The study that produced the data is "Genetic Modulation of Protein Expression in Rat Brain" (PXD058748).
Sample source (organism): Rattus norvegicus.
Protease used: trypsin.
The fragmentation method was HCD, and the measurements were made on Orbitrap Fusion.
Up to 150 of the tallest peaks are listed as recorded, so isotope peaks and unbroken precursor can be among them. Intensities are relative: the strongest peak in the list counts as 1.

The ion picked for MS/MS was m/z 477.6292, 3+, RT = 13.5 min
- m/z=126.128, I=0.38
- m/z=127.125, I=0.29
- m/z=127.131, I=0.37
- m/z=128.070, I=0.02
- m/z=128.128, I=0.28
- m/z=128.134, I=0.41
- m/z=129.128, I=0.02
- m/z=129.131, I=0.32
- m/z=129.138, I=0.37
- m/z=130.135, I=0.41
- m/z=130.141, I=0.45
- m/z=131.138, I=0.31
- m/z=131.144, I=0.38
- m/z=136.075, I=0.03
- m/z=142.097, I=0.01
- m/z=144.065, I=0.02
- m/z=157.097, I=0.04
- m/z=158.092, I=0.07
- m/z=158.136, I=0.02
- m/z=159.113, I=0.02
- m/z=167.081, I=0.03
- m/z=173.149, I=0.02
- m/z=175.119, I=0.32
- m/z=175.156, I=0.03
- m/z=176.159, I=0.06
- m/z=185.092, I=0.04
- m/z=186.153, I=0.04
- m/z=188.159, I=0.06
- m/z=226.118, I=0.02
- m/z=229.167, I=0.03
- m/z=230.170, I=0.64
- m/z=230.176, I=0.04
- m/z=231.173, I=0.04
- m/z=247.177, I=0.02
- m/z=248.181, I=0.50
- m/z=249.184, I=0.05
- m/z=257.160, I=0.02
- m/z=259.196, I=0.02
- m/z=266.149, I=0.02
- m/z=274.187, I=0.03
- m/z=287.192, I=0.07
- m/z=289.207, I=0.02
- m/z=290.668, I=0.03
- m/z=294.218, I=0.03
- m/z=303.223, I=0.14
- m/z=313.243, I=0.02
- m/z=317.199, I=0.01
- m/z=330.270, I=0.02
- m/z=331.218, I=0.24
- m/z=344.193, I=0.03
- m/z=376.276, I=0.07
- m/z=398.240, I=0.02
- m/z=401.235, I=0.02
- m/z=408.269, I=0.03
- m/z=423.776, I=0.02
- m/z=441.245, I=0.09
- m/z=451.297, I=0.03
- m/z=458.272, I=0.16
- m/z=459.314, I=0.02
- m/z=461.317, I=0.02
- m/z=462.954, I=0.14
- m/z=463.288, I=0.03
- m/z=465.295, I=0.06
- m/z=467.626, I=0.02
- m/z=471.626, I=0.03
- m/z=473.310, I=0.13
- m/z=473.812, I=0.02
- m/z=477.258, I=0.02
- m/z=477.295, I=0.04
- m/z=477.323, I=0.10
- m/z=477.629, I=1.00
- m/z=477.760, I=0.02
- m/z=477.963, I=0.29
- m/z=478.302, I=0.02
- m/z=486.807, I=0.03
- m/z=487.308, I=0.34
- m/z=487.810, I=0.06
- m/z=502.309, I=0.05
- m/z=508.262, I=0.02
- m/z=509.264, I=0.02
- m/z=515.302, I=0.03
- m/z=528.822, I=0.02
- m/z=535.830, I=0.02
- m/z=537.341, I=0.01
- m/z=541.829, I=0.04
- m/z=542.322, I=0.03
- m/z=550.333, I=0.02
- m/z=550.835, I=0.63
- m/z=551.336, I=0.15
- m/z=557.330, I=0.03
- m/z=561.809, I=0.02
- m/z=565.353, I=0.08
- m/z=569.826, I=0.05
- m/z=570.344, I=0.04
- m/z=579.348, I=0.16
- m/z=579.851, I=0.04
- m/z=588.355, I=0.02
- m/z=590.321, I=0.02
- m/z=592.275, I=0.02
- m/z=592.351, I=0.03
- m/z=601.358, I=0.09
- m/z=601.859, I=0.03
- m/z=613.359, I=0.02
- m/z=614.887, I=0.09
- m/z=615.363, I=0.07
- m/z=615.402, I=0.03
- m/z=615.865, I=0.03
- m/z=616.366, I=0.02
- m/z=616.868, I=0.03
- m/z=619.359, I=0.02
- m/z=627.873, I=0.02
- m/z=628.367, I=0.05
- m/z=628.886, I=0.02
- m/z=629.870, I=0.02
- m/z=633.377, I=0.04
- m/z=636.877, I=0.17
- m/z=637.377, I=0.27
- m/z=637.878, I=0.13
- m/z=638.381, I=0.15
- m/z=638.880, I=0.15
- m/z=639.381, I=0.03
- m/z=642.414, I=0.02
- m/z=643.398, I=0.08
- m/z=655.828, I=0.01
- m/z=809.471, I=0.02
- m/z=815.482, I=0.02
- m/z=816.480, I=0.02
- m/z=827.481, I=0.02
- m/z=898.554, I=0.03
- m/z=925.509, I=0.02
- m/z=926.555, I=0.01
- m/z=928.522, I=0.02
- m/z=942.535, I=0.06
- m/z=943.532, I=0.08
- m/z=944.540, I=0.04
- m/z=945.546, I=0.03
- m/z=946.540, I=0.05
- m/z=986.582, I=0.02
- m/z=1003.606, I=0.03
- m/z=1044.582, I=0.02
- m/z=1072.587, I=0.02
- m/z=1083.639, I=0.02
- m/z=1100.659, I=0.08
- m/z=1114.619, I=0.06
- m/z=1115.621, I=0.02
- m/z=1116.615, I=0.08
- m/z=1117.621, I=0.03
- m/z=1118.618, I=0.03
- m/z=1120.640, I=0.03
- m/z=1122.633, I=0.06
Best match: [TMT6plex]-TPSTK[TMT6plex]PSVR
Est. probability: 99%
Molecular formula: C57[13C]8H113N15[15N]2O18; Precursor error: -0.1 ppm; Bond coverage: 8 of 8; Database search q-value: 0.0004
Fragment assignments: 175.119 [y1] | 274.187 [y2] | 458.272 [y4] | 408.269 [y5^2] | 1003.606 [y7] | 502.309 [y7^2] | 1100.659 [y8] | 550.835 [y8^2] | 331.218 [b1] | 515.302 [b3] | 487.308 [b5^2] | 535.830 [b6^2] | 579.348 [b7^2] | 628.886 [b8^2] | 158.092 [y1-17] | 257.160 [y2-17] | 344.193 [y3-17] | 441.245 [y4-17] | 986.582 [y7-17] | 1083.639 [y8-17] | 541.829 [y8-18^2] | 542.322 [y8-17^2] | 570.344 [b7-18^2] | 303.223 [a1] | 471.626 [precursor-18^3] | 477.629 [precursor^3] | 643.398 [int PSTK[TMT6plex]] | 827.481 [int PSTK[TMT6plex]PS] | 230.170 [tag ion] | 126.128 [tag reporter] | 127.125 [tag reporter] | 127.131 [tag reporter] | 128.128 [tag reporter] | 128.134 [tag reporter] | 129.128 [tag reporter] | 129.131 [tag reporter] | 129.138 [tag reporter] | 130.135 [tag reporter] | 130.141 [tag reporter] | 131.138 [tag reporter] | 131.144 [tag reporter] | 231.173 [tag ion+i] | 477.963 [precursor^3+i] | 478.302 [precursor^3+2i] | 487.810 [b5^2+i] | 551.336 [y8^2+i] | 579.851 [b7^2+i]